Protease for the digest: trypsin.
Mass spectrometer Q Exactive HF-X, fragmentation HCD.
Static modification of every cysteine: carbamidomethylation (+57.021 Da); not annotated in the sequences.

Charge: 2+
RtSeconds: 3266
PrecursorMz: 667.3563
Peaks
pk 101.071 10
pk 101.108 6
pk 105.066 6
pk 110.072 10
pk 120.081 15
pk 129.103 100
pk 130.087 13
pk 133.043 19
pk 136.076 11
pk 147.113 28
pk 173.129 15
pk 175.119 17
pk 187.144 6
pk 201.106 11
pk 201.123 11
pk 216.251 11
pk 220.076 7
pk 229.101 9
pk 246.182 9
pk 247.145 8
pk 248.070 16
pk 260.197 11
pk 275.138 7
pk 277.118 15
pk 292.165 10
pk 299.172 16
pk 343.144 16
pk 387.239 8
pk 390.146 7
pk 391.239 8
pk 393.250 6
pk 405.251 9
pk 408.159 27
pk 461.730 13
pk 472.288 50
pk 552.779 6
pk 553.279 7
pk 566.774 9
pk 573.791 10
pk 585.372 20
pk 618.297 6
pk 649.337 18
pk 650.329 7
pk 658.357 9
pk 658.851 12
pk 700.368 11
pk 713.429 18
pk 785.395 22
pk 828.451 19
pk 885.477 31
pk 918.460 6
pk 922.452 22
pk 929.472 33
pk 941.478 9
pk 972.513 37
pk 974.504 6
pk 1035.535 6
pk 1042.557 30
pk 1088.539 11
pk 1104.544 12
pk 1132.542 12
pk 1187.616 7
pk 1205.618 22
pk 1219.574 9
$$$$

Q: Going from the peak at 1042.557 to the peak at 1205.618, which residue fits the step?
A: Between the peaks lies a gap of 163.061, matching tyrosine (Y), for which the residue mass is 163.063.

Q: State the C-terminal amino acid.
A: That is lysine (K).

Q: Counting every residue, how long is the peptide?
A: It contains 11 residues.

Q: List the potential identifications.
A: KYITQSGYFVK
Confidence: strong

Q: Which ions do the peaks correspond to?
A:
Q immonium 101.071
a1 101.108
F immonium 120.081
y1-H2O 129.103
y1-NH3 130.087
Y immonium 136.076
y1 147.113
y2 246.182
b2-NH3 275.138
b2 292.165
b3-H2O 387.239
y3 393.250
b3 405.251
parent-H2O^2 658.357
parent-NH3^2 658.851
y6 700.368
y8 929.472
b8 941.478
y9 1042.557
b9 1088.539
b10 1187.616
y10 1205.618

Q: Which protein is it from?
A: ADP-ribosylhydrolase ARH1 (Adprh, P54923), residues 209 to 219.

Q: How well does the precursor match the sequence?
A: The deviation from the calculated m/z of 667.3612 is -7.3 ppm.